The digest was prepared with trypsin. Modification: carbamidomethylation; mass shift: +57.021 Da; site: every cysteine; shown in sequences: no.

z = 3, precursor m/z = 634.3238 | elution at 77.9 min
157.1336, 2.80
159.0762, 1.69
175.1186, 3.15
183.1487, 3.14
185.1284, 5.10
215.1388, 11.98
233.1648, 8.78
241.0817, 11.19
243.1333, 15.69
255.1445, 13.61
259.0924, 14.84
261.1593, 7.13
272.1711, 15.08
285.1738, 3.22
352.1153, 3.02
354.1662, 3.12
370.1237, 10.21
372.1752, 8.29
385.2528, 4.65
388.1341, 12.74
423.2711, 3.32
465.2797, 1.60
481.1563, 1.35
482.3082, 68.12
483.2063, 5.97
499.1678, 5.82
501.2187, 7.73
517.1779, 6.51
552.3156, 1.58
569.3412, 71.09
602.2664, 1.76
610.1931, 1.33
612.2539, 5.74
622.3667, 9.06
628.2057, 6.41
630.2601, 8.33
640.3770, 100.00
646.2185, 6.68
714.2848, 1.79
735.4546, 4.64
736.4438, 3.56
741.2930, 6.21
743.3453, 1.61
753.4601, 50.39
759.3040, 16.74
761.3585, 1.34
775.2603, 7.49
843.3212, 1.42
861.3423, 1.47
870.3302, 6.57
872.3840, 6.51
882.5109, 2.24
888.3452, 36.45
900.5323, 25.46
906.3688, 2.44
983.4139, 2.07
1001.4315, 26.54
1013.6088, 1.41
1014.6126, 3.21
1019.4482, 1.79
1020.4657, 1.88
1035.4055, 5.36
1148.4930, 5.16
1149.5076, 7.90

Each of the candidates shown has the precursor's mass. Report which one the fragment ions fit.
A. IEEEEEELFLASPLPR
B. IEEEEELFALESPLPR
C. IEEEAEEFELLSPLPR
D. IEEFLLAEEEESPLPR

The peptide is IEEEEEELFLASPLPR (A). b and y ions matched: 18 for A, 14 for B, 9 for C and 8 for D.

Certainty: confident
Marked peaks: int(LA-28) at 157.1336, int(AS) at 159.0762, y1 at 175.1186, int(LA) at 185.1284, a2 at 215.1388, int(LF-28) at 233.1648, int(EE-18) at 241.0817, b2 at 243.1333, y2-17 at 255.1445, int(EE) at 259.0924, int(LF) at 261.1593, y2 at 272.1711, y5(2+) at 285.1738, b3-18 at 354.1662, int(EEE-18) at 370.1237, b3 at 372.1752, y3 at 385.2528, int(EEE) at 388.1341, y4-17 at 465.2797, y4 at 482.3082, b4-18 at 483.2063, b4 at 501.2187, int(EEEE) at 517.1779, y5-17 at 552.3156, y5 at 569.3412, a5 at 602.2664, b5-18 at 612.2539, y6-18 at 622.3667, b5 at 630.2601, y6 at 640.3770, y7-18 at 735.4546, b6-18 at 741.2930, y7 at 753.4601, b6 at 759.3040, b7-18 at 870.3302, y8-18 at 882.5109, b7 at 888.3452, y8 at 900.5323, b8-18 at 983.4139, b8 at 1001.4315, y9 at 1013.6088, b9 at 1148.4930